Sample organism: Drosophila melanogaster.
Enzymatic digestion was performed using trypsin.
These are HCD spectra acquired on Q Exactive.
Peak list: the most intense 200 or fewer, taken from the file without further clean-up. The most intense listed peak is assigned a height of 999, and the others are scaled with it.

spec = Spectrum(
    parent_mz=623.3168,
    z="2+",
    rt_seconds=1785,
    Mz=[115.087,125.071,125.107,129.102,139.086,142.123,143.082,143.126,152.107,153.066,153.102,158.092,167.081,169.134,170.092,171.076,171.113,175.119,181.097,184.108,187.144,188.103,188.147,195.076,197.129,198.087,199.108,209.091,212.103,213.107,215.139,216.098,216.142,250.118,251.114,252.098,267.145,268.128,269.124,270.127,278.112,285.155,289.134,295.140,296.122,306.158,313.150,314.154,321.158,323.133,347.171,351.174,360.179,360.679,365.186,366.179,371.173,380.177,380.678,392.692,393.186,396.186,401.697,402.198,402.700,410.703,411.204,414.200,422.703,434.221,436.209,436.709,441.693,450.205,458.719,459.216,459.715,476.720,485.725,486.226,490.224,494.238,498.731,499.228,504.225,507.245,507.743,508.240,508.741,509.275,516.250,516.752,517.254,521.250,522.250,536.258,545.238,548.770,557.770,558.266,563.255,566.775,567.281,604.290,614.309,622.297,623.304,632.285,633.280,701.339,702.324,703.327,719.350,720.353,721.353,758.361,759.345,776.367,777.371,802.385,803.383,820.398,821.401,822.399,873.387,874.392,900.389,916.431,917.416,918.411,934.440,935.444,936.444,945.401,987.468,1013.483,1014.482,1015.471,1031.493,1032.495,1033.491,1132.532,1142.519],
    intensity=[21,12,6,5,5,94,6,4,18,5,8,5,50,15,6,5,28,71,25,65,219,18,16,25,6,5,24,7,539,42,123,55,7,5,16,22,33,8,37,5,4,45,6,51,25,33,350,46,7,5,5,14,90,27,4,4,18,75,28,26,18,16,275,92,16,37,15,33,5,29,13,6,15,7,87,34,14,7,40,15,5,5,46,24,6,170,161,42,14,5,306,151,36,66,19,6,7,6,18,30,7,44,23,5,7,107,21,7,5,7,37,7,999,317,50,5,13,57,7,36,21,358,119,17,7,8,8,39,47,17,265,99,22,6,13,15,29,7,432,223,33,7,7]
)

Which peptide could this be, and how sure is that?
ITPNTPTSQMR 0.99

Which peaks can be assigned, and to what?
175.119 is y1+, 306.158 is y2+, 434.221 is y3+, 521.250 is y4+, 719.350 is y6+, 360.179 is y6++, 820.398 is y7+, 410.703 is y7++, 934.440 is y8+, 1031.493 is y9+, 516.250 is y9++, 1132.532 is y10+, 566.775 is y10++, 215.139 is b2+, 158.092 is y1-NH3+, 289.134 is y2-NH3+, 504.225 is y4-NH3+, 604.290 is y5-H2O+, 701.339 is y6-H2O+, 702.324 is y6-NH3+, 351.174 is y6-H2O++, 802.385 is y7-H2O+, 401.697 is y7-H2O++, 916.431 is y8-H2O+, 917.416 is y8-NH3+, 458.719 is y8-H2O++, 1013.483 is y9-H2O+, 507.245 is y9-H2O++, 557.770 is y10-H2O++, 558.266 is y10-NH3++, 197.129 is b2-H2O+, 509.275 is b5-H2O+, 187.144 is a2+, 614.309 is prec-H2O++, 171.113 is int TP-CO, 181.097 is int TP-H2O, 184.108 is int PN-CO, 188.103 is int NT-CO, 198.087 is int NT-H2O, 199.108 is int TP, 212.103 is int PN, 216.098 is int NT, 295.140 is int TPN-H2O, 313.150 is int TPN, 414.200 is int TPNT, 545.238 is int PTSQM, 188.147 is a2+ 13C, 213.107 is int PN 13C, 216.142 is b2+ 13C, 314.154 is int TPN 13C, 360.679 is y6++ 13C, 402.198 is y7-H2O++ 13C, 402.700 is y7-H2O++ 13C2, 411.204 is y7++ 13C, 459.216 is y8-H2O++ 13C, 459.715 is y8-H2O++ 13C2, 507.743 is y9-H2O++ 13C, 508.240 is y9-H2O++ 13C2, 508.741 is y9-H2O++ 13C3, 516.752 is y9++ 13C, 517.254 is y9++ 13C2, 522.250 is y4+ 13C, 567.281 is y10++ 13C, 703.327 is y6-NH3+ 13C, 720.353 is y6+ 13C, 721.353 is y6+ 13C2, 803.383 is y7-H2O+ 13C, 821.401 is y7+ 13C, 822.399 is y7+ 13C2, 935.444 is y8+ 13C, 936.444 is y8+ 13C2, 1032.495 is y9+ 13C, 1033.491 is y9+ 13C2

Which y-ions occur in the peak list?
y1, y2, y3, y4, y6, y7, y8, y9 and y10.

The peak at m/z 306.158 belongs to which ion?
For m/z 306.158, the assignment is y2+: the last 2 residues (MR), charge 1+.